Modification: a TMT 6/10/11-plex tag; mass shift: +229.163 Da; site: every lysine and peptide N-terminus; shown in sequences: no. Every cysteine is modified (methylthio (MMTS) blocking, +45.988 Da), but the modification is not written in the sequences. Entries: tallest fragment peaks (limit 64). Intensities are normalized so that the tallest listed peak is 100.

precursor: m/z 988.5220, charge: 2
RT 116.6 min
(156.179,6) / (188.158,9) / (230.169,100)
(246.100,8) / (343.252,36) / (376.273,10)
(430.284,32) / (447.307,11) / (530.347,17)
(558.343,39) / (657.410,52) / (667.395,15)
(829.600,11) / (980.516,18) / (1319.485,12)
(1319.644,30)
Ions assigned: 376.273 y1; 667.395 y3; 1319.644 y9; 343.252 b1; 430.284 b2; 558.343 b3; 657.410 b4; 530.347 a3; 230.169 cleaved tag
Best candidate: LSQVPDNNPDYQK
Confidence: 99%
Mods: only the fixed ones
Theoretical neutral mass: 1975.0417 Da
Precursor error: -6.2 ppm
Explained intensity: 82%
Bonds covered: 6 of 12
Organism: Rattus norvegicus
Residues the ladder does not order: P5-D10, Y11-Q12

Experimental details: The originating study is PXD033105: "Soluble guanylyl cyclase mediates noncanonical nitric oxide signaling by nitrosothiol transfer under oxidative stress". Species in the dataset: Mus musculus and Rattus norvegicus. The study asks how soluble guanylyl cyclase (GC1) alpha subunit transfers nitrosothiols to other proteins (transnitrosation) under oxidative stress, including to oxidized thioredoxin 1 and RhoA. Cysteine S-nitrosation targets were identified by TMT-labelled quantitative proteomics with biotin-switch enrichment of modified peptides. enzyme=trypsin. MS used: Q Exactive HF.